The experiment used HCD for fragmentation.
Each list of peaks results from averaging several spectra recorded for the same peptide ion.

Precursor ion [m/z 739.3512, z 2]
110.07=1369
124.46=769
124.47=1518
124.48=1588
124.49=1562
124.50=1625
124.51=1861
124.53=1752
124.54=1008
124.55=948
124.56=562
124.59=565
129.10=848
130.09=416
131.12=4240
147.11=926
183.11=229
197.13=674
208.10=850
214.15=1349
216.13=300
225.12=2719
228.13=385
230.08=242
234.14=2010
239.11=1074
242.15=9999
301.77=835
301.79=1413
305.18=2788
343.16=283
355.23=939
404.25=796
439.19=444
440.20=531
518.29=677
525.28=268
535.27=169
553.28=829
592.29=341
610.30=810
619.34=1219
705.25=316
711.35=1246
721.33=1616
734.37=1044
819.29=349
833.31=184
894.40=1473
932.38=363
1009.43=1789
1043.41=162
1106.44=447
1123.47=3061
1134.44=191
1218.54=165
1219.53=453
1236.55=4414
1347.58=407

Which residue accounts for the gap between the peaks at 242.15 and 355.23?
The step is 113.08; leucine or isoleucine (L/I) has residue mass 113.08 and matches it.

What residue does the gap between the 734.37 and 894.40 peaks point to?
Spacing 160.03 -> cysteine (C) with carbamidomethylation, residue mass 160.03.

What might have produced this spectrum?
1) IQLNDC(cam)DTNVASK: confident

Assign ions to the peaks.
129.10 [y1-H2O]; 130.09 [y1-NH3]; 147.11 [y1]; 214.15 [a2]; 216.13 [y2-H2O]; 225.12 [b2-NH3]; 228.13 [internal LN]; 230.08 [internal ND]; 234.14 [y2]; 242.15 [b2]; 305.18 [y3]; 343.16 [internal LND]; 355.23 [b3]; 404.25 [y4]; 439.19 [y8-NH3++]; 518.29 [y5]; 619.34 [y6]; 734.37 [y7]; 894.40 [y8]; 1009.43 [y9]; 1106.44 [y10-NH3]; 1123.47 [y10]; 1218.54 [y11-H2O]; 1219.53 [y11-NH3]; 1236.55 [y11]; 1347.58 [y12-NH3]

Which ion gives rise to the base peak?
That's b2 at m/z 242.15, in other words the first 2 residues (IQ), charge 1+.

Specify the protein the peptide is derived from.
Type-1 fimbrial protein, A chain (fimA, P04128), residues 79 to 91.